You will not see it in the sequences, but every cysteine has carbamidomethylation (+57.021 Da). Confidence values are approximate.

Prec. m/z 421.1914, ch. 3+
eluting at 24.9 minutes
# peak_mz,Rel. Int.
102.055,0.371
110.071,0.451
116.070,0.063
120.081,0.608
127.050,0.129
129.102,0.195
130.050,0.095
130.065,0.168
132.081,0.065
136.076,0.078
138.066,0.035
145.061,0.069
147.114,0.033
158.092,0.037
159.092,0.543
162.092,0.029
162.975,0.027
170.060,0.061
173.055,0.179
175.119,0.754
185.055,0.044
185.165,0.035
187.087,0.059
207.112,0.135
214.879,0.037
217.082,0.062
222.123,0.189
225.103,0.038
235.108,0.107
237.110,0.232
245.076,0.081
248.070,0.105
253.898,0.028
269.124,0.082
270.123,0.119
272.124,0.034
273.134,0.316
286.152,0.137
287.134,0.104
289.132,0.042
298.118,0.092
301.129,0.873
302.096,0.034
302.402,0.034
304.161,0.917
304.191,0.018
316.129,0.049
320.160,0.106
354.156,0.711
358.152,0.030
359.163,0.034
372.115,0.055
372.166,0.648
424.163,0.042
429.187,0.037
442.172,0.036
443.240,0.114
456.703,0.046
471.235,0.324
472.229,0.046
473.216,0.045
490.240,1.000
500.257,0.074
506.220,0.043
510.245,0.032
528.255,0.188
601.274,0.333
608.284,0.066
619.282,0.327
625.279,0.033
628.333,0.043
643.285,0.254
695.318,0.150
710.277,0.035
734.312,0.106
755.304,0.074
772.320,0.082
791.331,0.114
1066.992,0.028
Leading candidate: HYAVGDEWER
Certainty: very strong, 99%
Formula: C56H76N16O18
Precursor mass error: +0.0 ppm
Cleavages seen: 8 of 9
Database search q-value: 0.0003
From protein: Fibronectin (FN1, P02751)
Location: 2305-2314
Precursor neutral mass: 1260.552 Da
Peptide ends: one end was not made by the enzyme
Residues the ladder does not order: H1-Y2
Annotated peaks: 490.240 y3; 304.161 y2; 301.129 b2; 175.119 y1; 354.156 b3-H2O; 372.166 b3; 159.092 imm(W); 110.071 imm(H); 102.055 imm(E); 601.274 y4-H2O; 619.282 y4; 471.235 b4; 273.134 a2; 643.285 b6; 237.110 y3-NH3++; 528.255 b5; 173.055 internal GD; 286.152 y2-H2O; 207.112 internal YA-CO; 791.331 y6; 443.240 a4; 235.108 internal YA; 734.312 y5; 287.134 y2-NH3; 298.118 internal EW-H2O; 772.320 b7; 245.076 internal DE; 136.076 imm(Y); 145.061 internal GD-CO; 217.082 internal DE-CO; 316.129 internal EW; 472.229 y3-H2O; 473.216 y3-NH3; 158.092 y1-NH3; 302.096 internal GDE; 272.124 internal VGD; 510.245 b5-H2O

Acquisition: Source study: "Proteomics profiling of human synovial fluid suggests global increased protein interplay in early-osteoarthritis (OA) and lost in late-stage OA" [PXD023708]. The analysed material came from Homo sapiens. Sample details: material: synovial fluid; clinical group: knee osteoarthritis. The sample was digested using trypsin. Precursors were fragmented using HCD; instrument: Q Exactive HF-X.